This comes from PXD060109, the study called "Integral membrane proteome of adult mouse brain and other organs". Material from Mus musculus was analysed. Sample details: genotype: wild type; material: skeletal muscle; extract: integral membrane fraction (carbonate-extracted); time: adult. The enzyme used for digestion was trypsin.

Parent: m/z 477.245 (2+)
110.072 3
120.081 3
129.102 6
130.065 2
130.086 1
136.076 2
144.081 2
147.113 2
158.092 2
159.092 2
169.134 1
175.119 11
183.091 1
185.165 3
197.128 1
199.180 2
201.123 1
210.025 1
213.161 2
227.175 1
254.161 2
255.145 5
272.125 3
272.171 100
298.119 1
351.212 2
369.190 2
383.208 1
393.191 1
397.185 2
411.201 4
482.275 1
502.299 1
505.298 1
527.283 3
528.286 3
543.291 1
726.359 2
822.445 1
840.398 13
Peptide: IQ[-17.0265]WVGDPR (50%)
Annotation:
ion	m/z
y2	272.171
y7	840.398
y1	175.119
y2-NH3	255.145
b3	411.201
int(VGD)	272.125
int(Q[-17.0265]WV)	397.185
imm(W)	159.092
y2-H2O	254.161
y1-NH3	158.092
y3-H2O	369.190
a3	383.208
b3-H2O	393.191
a2	197.128
int(Q[-17.0265]W)	298.119
y5	543.291